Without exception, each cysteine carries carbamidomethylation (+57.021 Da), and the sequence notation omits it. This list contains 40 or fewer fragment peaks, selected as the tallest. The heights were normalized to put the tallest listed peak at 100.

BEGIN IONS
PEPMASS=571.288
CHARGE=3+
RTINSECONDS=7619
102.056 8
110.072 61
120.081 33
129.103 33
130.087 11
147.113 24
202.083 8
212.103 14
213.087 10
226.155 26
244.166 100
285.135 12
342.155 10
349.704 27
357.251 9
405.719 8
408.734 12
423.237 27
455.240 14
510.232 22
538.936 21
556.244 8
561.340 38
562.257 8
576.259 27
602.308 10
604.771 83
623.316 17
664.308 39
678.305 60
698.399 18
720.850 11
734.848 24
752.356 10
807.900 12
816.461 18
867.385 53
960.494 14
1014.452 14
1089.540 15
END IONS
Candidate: PPNSNIEDFHGFLPK
Assignment confidence: 99%
Not ruled out: none in contention
Elemental formula: C79H114N20O23 | Calculated monoisotopic mass: 1710.8366 Da | Cleavages seen: 11 of 14 | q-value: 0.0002 | Observed mass: 1710.842 Da | Peptide ends: one end was not made by the enzyme | Order not fixed by the main ion series: P2-N5
Peaks accounted for: 102.056 is imm. E; 110.072 is imm. H; 120.081 is imm. F; 129.103 is y1-H2O; 130.087 is y1-NH3; 147.113 is y1; 202.083 is int(NS); 212.103 is int(PN); 226.155 is y2-H2O; 244.166 is y2; 285.135 is int(FH); 342.155 is int(FHG); 349.704 is y6^2+; 357.251 is y3; 423.237 is y7^2+; 455.240 is int(HGFL); 510.232 is b5; 538.936 is y14^3+; 561.340 is y5; 576.259 is b10^2+; 604.771 is b11^2+; 623.316 is b6; 678.305 is b12^2+; 698.399 is y6; 734.848 is b13^2+; 752.356 is b7; 807.900 is y14^2+; 867.385 is b8; 960.494 is y8; 1014.452 is b9; 1089.540 is y9

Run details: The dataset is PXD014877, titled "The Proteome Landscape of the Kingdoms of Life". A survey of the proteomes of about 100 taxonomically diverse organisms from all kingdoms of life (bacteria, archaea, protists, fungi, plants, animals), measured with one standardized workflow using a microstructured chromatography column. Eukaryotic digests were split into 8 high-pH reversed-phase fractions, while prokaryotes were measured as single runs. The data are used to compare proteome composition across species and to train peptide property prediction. Sample conditions: organism: Gallus gallus; fraction: high-pH fraction 7. Cleavage enzyme: trypsin. The instrument in this experiment was Q Exactive; ions were fragmented by HCD.